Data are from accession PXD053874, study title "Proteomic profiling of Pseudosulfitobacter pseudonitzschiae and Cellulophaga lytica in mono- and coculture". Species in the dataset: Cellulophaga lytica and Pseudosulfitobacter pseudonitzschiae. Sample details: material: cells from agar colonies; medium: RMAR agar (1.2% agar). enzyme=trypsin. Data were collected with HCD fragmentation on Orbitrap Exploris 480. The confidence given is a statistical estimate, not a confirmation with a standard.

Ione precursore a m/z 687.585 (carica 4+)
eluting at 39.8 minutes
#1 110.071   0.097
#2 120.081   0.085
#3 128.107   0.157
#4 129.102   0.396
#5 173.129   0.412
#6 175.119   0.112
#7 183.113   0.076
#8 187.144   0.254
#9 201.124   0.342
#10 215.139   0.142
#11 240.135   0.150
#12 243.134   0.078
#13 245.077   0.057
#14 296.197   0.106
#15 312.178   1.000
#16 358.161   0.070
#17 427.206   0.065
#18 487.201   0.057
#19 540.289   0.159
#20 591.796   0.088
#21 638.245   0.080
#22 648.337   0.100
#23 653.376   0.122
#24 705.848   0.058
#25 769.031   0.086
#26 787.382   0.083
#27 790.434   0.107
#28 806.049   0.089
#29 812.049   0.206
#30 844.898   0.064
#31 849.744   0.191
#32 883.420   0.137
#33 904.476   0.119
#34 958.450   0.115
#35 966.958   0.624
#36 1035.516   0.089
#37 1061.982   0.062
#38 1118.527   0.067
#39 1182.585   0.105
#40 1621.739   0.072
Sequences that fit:
- VTIEDEKPFDYDIFMNHILDHR, confident
Modified residues: none; Calculated mass: 2746.3061 Da; Explained intensity: 85%; Cleavages seen: 18 of 21; Protein's organism: Cellulophaga lytica; Neutral mass: 2746.311 Da; Order not fixed by the main ion series: D5-K7, P8-F9
Peak labels: [(175.119, "y1"), (312.178, "y2"), (427.206, "y3"), (540.289, "y4"), (653.376, "y5"), (790.434, "y6"), (904.476, "y7"), (1035.516, "y8"), (1182.585, "y9"), (591.796, "y9++"), (648.337, "y10++"), (705.848, "y11++"), (787.382, "y12++"), (844.898, "y13++"), (966.958, "y15++"), (769.031, "y18+++"), (812.049, "y19+++"), (849.744, "y20+++"), (883.420, "y21+++"), (201.124, "b2"), (958.450, "y15-NH3++"), (183.113, "b2-H2O"), (296.197, "b3-H2O"), (173.129, "a2"), (187.144, "int. TI-CO"), (215.139, "int. TI"), (243.134, "int. IE"), (245.077, "int. ED"), (358.161, "int. IED"), (487.201, "int. IEDE"), (638.245, "int. PFDYD"), (110.071, "immonium H"), (120.081, "immonium F")]